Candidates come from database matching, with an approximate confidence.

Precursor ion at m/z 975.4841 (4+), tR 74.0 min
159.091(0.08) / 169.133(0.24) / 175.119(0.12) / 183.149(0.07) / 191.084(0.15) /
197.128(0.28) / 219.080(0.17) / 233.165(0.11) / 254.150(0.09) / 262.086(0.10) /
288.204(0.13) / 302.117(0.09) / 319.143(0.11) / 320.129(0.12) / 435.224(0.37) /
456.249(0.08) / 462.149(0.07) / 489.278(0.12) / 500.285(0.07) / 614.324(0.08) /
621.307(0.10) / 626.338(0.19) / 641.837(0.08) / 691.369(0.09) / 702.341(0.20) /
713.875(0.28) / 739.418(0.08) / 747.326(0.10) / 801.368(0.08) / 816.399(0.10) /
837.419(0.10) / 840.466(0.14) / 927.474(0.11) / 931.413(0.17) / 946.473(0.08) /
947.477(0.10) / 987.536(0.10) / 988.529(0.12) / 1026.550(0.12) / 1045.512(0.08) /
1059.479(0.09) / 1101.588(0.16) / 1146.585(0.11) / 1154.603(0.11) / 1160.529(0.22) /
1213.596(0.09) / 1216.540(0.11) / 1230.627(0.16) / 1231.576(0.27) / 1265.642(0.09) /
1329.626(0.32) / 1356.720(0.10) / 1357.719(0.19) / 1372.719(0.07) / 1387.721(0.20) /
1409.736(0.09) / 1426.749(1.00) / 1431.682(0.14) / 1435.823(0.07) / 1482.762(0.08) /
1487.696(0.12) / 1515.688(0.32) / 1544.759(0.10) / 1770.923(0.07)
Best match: SMTC[+57.0215]PSTGLTEDILTHIGN[+0.9840]VASSVPVENFTIHGGLSR
Est. probability: 0.70
Measured neutral mass: 3897.907 Da
Peak assignments:
159.091(0.08) (?) / 169.133(0.24) (?) / 175.119(0.12) (y1) / 183.149(0.07) (?) / 191.084(0.15) (a2) /
197.128(0.28) (?) / 219.080(0.17) (b2) / 233.165(0.11) (?) / 254.150(0.09) (?) / 262.086(0.10) (?) /
288.204(0.13) (?) / 302.117(0.09) (b3-H2O) / 319.143(0.11) (?) / 320.129(0.12) (b3) / 435.224(0.37) (?) /
456.249(0.08) (PSTGL internal) / 462.149(0.07) (b4-H2O) / 489.278(0.12) (y5) / 500.285(0.07) (?) / 614.324(0.08) (?) /
621.307(0.10) (?) / 626.338(0.19) (y6) / 641.837(0.08) (?) / 691.369(0.09) (?) / 702.341(0.20) (?) /
713.875(0.28) (y13 2+) / 739.418(0.08) (y7) / 747.326(0.10) (?) / 801.368(0.08) (?) / 816.399(0.10) (?) /
837.419(0.10) (?) / 840.466(0.14) (y8) / 927.474(0.11) (?) / 931.413(0.17) (?) / 946.473(0.08) (?) /
947.477(0.10) (?) / 987.536(0.10) (y9) / 988.529(0.12) (?) / 1026.550(0.12) (y29 3+) / 1045.512(0.08) (?) /
1059.479(0.09) (?) / 1101.588(0.16) (y10) / 1146.585(0.11) (y22 2+) / 1154.603(0.11) (?) / 1160.529(0.22) (?) /
1213.596(0.09) (y11-NH3) / 1216.540(0.11) (?) / 1230.627(0.16) (y11) / 1231.576(0.27) (?) / 1265.642(0.09) (?) /
1329.626(0.32) (?) / 1356.720(0.10) (?) / 1357.719(0.19) (?) / 1372.719(0.07) (?) / 1387.721(0.20) (?) /
1409.736(0.09) (y13-NH3) / 1426.749(1.00) (y13) / 1431.682(0.14) (?) / 1435.823(0.07) (?) / 1482.762(0.08) (y28 2+) /
1487.696(0.12) (?) / 1515.688(0.32) (?) / 1544.759(0.10) (?) / 1770.923(0.07) (y17)

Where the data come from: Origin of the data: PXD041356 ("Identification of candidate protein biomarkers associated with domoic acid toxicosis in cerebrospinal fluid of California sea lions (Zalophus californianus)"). The material is from Zalophus californianus. Experimental condition: material: cerebrospinal fluid; setting: stranded animals in rehabilitation, collected post-mortem. Cleaved with trypsin. Acquisition instrument: Orbitrap Fusion Lumos.